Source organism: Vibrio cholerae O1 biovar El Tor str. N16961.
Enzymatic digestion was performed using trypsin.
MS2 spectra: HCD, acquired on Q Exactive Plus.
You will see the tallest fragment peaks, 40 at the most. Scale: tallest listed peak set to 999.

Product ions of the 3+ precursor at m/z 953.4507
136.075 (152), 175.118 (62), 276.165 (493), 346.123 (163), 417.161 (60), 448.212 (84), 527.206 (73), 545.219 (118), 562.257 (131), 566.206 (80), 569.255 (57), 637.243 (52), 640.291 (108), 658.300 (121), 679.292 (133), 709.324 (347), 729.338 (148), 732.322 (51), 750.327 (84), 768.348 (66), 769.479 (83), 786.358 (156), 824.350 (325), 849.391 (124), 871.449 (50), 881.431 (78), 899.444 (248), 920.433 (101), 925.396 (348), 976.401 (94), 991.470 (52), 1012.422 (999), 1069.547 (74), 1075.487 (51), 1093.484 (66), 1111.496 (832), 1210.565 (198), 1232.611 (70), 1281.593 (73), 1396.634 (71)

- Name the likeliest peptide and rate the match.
  AASEGELAGILGYTEDAVVSTDFNGDTR
Estimated probability: 0.99

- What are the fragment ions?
  y1 at 175.118 | y2 at 276.165 | y4 at 448.212 | y5 at 562.257 | y6 at 709.324 | y7 at 824.350 | y8 at 925.396 | y9 at 1012.422 | y10 at 1111.496 | y11 at 1210.565 | y12 at 1281.593 | y13 at 1396.634 | b6 at 545.219 | b7 at 658.300 | b8 at 729.338 | b9 at 786.358 | b10 at 899.444 | b12 at 1069.547 | b13 at 1232.611 | y10-H2O at 1093.484 | b6-H2O at 527.206 | b7-H2O at 640.291 | b9-H2O at 768.348 | b10-H2O at 881.431 | a10 at 871.449 | int TED at 346.123 | int TEDA at 417.161 | imm(Y) at 136.075

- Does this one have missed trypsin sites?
  None.